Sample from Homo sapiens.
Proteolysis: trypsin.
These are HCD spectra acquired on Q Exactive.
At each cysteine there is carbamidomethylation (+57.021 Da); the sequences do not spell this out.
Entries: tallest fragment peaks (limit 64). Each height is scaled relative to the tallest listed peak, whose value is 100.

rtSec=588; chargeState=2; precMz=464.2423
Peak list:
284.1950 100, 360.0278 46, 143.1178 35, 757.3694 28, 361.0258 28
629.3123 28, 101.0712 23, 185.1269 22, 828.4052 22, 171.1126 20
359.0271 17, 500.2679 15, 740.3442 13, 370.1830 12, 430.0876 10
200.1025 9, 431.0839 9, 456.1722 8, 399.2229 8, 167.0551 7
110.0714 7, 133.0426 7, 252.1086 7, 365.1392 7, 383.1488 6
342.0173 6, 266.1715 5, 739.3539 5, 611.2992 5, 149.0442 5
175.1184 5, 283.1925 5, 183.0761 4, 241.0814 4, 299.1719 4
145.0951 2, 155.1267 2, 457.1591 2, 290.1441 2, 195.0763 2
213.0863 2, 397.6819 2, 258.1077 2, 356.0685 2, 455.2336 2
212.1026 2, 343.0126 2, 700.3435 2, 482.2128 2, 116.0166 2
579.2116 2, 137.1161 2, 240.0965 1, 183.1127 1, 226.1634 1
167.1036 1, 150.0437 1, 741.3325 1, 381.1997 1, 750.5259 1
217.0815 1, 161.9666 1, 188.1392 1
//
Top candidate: VAQETDVR(+10)
Chance of being right: 0.99
Modifications: a heavy SILAC label on R8
Formula: C31[13C]6H64N8[15N]4O15
Precursor error: +0.4 ppm
Intensity explained: 60%
Backbone bonds with an ion: 7 of 7
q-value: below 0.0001
Species: Homo sapiens
Residues the ladder does not order: none
Labelled peaks: 284.1950 = y2 | 143.1178 = a2 | 757.3694 = y6 | 629.3123 = y5 | 101.0712 = immonium Q | 185.1269 = y1 | 828.4052 = y7 | 171.1126 = b2 | 500.2679 = y4 | 740.3442 = y6-NH3 | 370.1830 = y6-H2O^2 | 200.1025 = int AQ | 399.2229 = y3 | 739.3539 = y6-H2O | 611.2992 = y5-H2O | 299.1719 = b3 | 258.1077 = int QE | 455.2336 = p-H2O^2 | 240.0965 = int QE-H2O | 217.0815 = int TD